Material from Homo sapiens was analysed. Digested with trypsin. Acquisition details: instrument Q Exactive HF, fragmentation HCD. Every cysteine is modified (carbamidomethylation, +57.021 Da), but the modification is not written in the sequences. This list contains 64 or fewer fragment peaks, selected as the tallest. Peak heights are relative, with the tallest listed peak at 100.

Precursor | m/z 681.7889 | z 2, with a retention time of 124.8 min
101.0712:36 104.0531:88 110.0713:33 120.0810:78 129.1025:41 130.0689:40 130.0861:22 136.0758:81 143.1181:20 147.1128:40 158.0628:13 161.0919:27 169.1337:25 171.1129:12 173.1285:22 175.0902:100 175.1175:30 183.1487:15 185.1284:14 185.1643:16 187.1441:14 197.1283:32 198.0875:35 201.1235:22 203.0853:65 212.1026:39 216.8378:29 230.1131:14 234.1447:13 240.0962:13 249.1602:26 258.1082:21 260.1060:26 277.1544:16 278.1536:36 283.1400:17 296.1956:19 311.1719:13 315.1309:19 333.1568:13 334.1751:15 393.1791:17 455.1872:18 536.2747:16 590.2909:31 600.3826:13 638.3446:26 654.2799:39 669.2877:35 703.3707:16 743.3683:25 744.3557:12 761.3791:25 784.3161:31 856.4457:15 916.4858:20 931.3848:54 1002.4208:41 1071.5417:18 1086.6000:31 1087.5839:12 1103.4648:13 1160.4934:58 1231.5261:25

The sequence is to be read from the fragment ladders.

The precursor sits at m/z 681.7889 with charge 2+, so the neutral mass is 1361.563 Da.

y series, C-terminal end first, starting from the mass of water plus a proton (19.018):
y1 147.1128: +128.0950 = K
y2 278.1536: +131.0408 = M
y3 393.1791: +115.0255 = possibly D
y5 669.2877: +276.1086 = possibly E + F (order not shown)
y6 784.3161: +115.0284 = D
y7 931.3848: +147.0687 = F
y8 1002.4208: +71.0360 = A
y9 1103.4648: +101.0440 = T
y10 1160.4934: +57.0286 = G
y11 1231.5261: +71.0327 = A
Difference between MH+ and the last y ion: 131.04 = M

b-ion ladder, read starting at the N-terminus, from a single proton (1.007):
b2 203.0853: +202.0780 = possibly A + M, or D + S, or T + T (order not shown)
b3 260.1060: +57.0207 = G

Result: MAGTAFD[gap 276.1086][gap 115.0255]MK, incomplete where a mass is shown.

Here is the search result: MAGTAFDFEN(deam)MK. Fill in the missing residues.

276.1086 Da is FE, whose residues add up to 276.111.
115.0255 Da is N(deam), whose residues add up to 115.027.
The peptide's calculated mass is 1361.563 Da.

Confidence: 0.99
Labelled peaks: 104.0531: imm(M), 120.0810: imm(F), 129.1025: y1-H2O, 130.0861: y1-NH3, 147.1128: y1, 175.0902: a2, 203.0853: b2, 212.1026: AGT-H2O internal, 230.1131: AGT internal, 260.1060: b3, 278.1536: y2, 393.1791: y3, 669.2877: y5, 784.3161: y6, 931.3848: y7, 1002.4208: y8, 1103.4648: y9, 1160.4934: y10, 1231.5261: y11